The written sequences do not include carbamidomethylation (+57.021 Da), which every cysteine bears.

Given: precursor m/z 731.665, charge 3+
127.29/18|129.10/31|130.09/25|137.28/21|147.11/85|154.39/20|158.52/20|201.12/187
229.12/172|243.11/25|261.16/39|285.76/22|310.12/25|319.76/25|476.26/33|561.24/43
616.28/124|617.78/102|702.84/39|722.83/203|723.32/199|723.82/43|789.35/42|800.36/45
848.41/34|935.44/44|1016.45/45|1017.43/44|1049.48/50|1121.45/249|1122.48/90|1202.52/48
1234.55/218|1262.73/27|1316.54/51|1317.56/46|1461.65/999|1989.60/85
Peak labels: 147.11 is y1, 476.26 is y4, 848.41 is y7, 935.44 is y8, 1049.48 is y9, 789.35 is y14++, 616.28 is b6, 800.36 is b8, 1016.45 is b10, 129.10 is y1-H2O, 130.09 is y1-NH3
Peptide matches:
1) RSGNNSPSSEQNSDAWTEVK: highly likely
Intensity explained: 15%
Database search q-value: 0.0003
Protein's organism: Trichoplusia ni
Precursor neutral mass: 2191.973 Da

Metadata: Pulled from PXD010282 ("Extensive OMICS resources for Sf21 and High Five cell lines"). The study covers Spodoptera frugiperda and Trichoplusia ni. The sample: strain: High Five; material: cells; extract: tryptic peptides, high pH reversed-phase prefractionated; method: MaxQuant Andromeda peak list, HCD FTMS. Enzyme used for proteolysis: trypsin. Fragments with a clear isotope pattern were recalculated as singly charged ions.